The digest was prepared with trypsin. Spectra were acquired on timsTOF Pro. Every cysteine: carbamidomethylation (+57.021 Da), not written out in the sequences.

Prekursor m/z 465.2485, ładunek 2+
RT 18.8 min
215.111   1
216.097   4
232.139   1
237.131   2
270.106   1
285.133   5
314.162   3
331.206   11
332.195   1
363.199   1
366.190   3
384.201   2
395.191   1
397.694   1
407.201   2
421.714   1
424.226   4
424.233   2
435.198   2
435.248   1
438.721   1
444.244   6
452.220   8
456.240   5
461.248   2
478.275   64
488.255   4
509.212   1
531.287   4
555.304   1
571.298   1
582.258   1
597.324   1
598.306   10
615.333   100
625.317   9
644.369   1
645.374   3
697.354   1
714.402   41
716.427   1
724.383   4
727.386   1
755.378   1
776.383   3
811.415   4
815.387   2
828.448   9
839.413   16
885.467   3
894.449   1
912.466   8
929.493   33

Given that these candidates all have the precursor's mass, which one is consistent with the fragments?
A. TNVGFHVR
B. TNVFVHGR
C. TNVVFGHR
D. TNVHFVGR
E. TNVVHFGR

TNVHFVGR, option D.

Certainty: 0.99
Fragment matches:
232.139,y2 +GR
331.206,y3 +V
478.275,y4 +F
615.333,y5 +H
714.402,y6 +V
828.448,y7 +N
216.097,b2 +TN
452.220,b4 +VH
755.378,b7 +FVG
215.111,y2-NH3
461.248,y4-NH3
598.306,y5-NH3
811.415,y7-NH3
435.198,b4-NH3
582.258,b5-NH3
424.226,a4
727.386,a7
456.240,parent-H2O++
929.493,parent
285.133,HF internal
384.201,VHF internal